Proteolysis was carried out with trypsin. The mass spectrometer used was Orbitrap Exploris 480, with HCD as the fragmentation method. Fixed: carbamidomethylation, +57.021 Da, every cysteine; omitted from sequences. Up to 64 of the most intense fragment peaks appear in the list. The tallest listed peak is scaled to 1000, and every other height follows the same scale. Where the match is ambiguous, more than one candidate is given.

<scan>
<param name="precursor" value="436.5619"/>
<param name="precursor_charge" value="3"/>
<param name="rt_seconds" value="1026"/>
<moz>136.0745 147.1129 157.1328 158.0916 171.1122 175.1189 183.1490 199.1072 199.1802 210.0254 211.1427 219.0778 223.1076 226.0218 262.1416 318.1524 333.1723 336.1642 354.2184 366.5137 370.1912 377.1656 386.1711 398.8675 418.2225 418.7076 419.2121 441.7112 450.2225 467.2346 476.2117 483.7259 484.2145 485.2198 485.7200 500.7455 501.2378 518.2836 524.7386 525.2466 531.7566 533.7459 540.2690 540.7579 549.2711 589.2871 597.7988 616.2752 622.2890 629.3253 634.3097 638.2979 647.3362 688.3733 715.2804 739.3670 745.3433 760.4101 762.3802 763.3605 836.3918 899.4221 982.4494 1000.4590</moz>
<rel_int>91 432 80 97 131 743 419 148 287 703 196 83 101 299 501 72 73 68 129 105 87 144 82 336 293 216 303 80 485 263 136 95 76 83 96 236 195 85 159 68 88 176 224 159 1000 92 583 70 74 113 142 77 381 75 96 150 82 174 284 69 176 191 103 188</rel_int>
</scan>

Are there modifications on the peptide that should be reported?
Negative.

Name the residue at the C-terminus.
K, lysine.

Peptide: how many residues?
A total of 11 residues.

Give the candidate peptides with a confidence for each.
IPPTHQTRDDK (prob. 0.99)

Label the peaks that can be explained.
y9^2 = 549.2711 | y10^2 = 597.7988 | y2 = 262.1416 | y7^2 = 450.2225 | y1 = 147.1129 | a2 = 183.1490 | y10^3 = 398.8675 | y6 = 762.3802 | y8^2 = 500.7455 | y9-H2O^2 = 540.2690 | b2 = 211.1427 | y7 = 899.4221 | y9-NH3^2 = 540.7579 | internal-PT = 199.1072 | y3 = 377.1656 | y5 = 634.3097 | internal-PT-CO = 171.1122 | y9^3 = 366.5137 | y10-NH3^2 = 589.2871 | y6-NH3 = 745.3433 | y7-NH3^2 = 441.7112 | internal-PTH = 336.1642